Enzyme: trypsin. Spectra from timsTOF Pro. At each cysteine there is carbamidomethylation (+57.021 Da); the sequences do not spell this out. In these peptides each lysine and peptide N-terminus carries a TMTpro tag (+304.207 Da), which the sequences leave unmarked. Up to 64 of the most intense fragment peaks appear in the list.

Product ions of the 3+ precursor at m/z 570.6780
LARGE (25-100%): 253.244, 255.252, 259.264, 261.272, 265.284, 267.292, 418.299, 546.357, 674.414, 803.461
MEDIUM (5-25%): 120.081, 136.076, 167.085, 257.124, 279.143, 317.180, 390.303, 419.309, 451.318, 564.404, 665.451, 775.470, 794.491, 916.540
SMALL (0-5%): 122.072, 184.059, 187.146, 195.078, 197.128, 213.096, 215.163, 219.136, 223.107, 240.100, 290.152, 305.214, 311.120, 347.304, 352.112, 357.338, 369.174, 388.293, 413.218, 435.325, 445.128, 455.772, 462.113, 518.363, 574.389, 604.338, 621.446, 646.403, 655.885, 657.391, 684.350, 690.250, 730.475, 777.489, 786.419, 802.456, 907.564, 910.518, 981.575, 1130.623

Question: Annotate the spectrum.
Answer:
305.214 → intact tag
390.303 → a1+
418.299 → b1+
451.318 → y1+
518.363 → a2+
546.357 → b2+
564.404 → y2+
657.391 → b3-NH3+
665.451 → y3+
674.414 → b3+
794.491 → y4+
803.461 → b4+
916.540 → b5+

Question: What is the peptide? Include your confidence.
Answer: LQQEIETLK [secure, 99%]

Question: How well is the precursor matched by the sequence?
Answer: Theoretical m/z 570.6813; mass error -5.8 ppm.

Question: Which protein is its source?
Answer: Coiled-coil domain-containing protein 93 (Ccdc93, G3H5F2), residues 414 to 422.

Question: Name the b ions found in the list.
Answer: b1, b2, b3, b4 and b5.

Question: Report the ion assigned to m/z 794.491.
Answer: The identity of the m/z 794.491 peak is y4+: the last 4 residues (ETLK), charge 1+.